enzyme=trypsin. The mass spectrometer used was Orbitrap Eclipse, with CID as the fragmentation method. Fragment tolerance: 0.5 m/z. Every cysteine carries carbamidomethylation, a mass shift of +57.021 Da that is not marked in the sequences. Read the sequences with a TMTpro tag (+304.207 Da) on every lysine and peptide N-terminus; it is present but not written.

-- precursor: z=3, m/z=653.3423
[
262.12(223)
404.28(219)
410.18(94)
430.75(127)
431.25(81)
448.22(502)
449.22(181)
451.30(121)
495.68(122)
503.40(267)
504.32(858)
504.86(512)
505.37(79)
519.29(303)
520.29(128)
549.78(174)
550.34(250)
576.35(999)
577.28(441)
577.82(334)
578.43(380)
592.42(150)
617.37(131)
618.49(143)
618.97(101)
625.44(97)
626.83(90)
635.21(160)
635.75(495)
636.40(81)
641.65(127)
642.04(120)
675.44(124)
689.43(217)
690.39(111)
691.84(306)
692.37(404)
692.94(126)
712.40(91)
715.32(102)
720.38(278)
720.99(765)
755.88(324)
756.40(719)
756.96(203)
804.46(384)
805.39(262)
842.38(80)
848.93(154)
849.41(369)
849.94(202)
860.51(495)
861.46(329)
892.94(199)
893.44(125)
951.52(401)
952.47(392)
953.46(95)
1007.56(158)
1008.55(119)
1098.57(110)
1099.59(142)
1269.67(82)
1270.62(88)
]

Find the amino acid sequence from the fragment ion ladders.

The 3+ precursor ion, m/z 653.3423, has neutral mass 1957.005 Da.

Stepping through the y ions from the C-terminus, beginning from water plus a proton (19.018):
y2 262.12: +243.10 = a gap that may be D + Q, or E + N, or G + W, or R + S (this step gives no order)
y3 448.22: +186.10 = W
y4 519.29: +71.07 = A
y5 576.35: +57.06 = G
y6 689.43: +113.08 = L/I
y7 804.46: +115.03 = D
y8 951.52: +147.06 = F
y9 1098.57: +147.05 = F
From the last y ion to the whole peptide (MH+): 859.44 = unidentified residues

b fragments, read from the N-terminus, starting with one proton (1.007):
b1 404.28: +403.27 = V with the terminal +304.21
b2 503.40: +99.12 = V
b4 675.44: +172.04 = a gap that may be A + T, or D + G (this step gives no order)
b6 860.51: +185.07 = a gap that may be A + N, or G + Q (this step gives no order)
b7 1007.56: +147.05 = F
b9 1269.67: +262.11 = a gap that may be D + F, or D + M(+15.99), or M + M, or V + Y (this step gives no order)

That gives VV[gap 172.04][gap 185.07]FFDLGAW[gap 243.10]; these steps do not settle the rest. Mass does not tell L from I, so L stands for either.

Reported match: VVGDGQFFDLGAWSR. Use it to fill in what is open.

GD accounts for the 172.04 gap (calc. 172.048).
GQ accounts for the 185.07 gap (calc. 185.080).
SR accounts for the 243.10 gap (calc. 243.133).
Calculated mass 1957.002 Da; observed 1957.005 Da.

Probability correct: 99%
Fragment assignments: y2 262.12, y3 448.22, y4 519.29, y5 576.35, y6 689.43, y7 804.46, y8 951.52, y9 1098.57, y9++ 549.78, b1 404.28, b2 503.40, b4 675.44, b6 860.51, b7 1007.56, b7++ 504.32, b8++ 577.82, b9 1269.67, b9++ 635.75, b10++ 692.37, b11++ 720.38, b12++ 755.88, b13++ 849.41, b14++ 892.94, y3-NH3 431.25, y3 isotope 449.22, y4 isotope 520.29, y5 isotope 577.28, y6 isotope 690.39, b6 isotope 861.46, b7 isotope 1008.55